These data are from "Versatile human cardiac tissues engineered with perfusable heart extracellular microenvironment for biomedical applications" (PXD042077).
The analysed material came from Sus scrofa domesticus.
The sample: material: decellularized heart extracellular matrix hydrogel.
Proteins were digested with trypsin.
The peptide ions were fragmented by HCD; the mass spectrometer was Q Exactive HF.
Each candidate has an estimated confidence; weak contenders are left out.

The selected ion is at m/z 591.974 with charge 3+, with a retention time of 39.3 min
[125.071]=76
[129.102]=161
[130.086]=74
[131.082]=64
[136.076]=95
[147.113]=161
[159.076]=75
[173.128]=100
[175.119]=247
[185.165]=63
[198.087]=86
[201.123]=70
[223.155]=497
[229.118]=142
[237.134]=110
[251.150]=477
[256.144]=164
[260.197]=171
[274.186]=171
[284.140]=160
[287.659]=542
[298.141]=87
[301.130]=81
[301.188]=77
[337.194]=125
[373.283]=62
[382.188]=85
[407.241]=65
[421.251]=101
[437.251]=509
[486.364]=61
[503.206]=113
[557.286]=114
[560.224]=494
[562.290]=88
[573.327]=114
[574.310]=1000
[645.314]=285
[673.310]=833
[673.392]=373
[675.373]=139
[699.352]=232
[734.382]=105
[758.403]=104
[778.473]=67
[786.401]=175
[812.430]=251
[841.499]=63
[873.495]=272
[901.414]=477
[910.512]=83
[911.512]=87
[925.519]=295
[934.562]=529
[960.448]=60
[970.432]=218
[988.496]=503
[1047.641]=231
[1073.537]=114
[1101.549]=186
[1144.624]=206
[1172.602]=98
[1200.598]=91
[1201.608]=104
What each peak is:
imm. Y 136.076
SL-CO internal 173.128
y1 175.119
SL internal 201.123
ID internal 229.118
VH internal 237.134
y2 274.186
y4 2+ 287.659
HY internal 301.130
y5 2+ 337.194
y3 437.251
b3 503.206
y4-NH3 557.286
b4 560.224
y4 574.310
a5 645.314
b5 673.310
a6 758.403
b6 786.401
y7 873.495
b7 901.414
b8-H2O 970.432
a9 1073.537
b9 1101.549
b10 1200.598
b10 M+1 1201.608
Candidates, best first:
  [Carbamidomethyl]-RC[Carbamidomethyl]EGLIDSLVHYVR: moderate, 75%
  RC[Carbamidomethyl]E[Carbamidomethyl]GLIDSLVHYVR: very low, 15%
The fragments leave the site open.